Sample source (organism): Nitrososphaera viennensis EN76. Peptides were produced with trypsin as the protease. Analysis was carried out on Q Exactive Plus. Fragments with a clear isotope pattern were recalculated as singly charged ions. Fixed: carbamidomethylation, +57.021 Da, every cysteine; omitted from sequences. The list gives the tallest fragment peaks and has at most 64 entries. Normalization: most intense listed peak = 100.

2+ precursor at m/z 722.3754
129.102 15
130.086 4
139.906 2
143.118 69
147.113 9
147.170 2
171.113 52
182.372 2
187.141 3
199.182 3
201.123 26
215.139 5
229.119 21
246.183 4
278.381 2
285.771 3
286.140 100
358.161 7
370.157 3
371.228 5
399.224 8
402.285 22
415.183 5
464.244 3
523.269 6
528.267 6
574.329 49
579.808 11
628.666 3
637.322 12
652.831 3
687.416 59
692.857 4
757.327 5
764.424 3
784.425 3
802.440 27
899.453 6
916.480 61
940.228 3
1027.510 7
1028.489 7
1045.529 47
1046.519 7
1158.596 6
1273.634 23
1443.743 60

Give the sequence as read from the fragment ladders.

Precursor (2+) at m/z 722.3754: neutral mass 1442.736 Da.

Starting from water plus a proton (19.018), the y series reads from the C-terminus:
y1 147.113: +128.095 = K
y2 246.183: +99.070 = V
y3 402.285: +156.102 = R
y5 574.329: +172.044 = a gap, perhaps D + G
y6 687.416: +113.087 = L/I
y7 802.440: +115.024 = D
y8 916.480: +114.040 = N
y9 1045.529: +129.049 = E
y10 1158.596: +113.067 = L/I
y11 1273.634: +115.038 = D
How far from the last y ion to MH+? 170.11 = a gap, perhaps A + V, or G + L/I

The b-ion series, read from the N-terminus, with a start of 1.007 (one proton):
b2 171.113: +170.106 = a gap, perhaps A + V, or G + L/I
b3 286.140: +115.027 = D
b4 399.224: +113.084 = L/I
b5 528.267: +129.043 = E
b7 757.327: +229.060 = a gap, perhaps D + N

Sequence with mass gaps: <170.106>DLENDL<172.044>RVK. Leu and Ile weigh the same, so both are written L.

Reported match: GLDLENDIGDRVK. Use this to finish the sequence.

GL weighs 170.106, for the gap of 170.106.
GD weighs 172.048, for the gap of 172.044.
Calculated mass 1442.737 Da; observed 1442.736 Da.

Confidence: 0.99
Fragment matches: 147.113 y1, 246.183 y2, 402.285 y3, 574.329 y5, 687.416 y6, 802.440 y7, 916.480 y8, 1045.529 y9, 523.269 y9++, 1158.596 y10, 579.808 y10++, 1273.634 y11, 637.322 y11++, 171.113 b2, 286.140 b3, 399.224 b4, 528.267 b5, 757.327 b7, 129.102 y1-H2O, 130.086 y1-NH3, 784.425 y7-H2O, 899.453 y8-NH3, 1027.510 y9-H2O, 1028.489 y9-NH3, 143.118 a2, 371.228 a4, 1443.743 precursor, 201.123 internal LD-CO, 229.119 internal LD, 358.161 internal DLE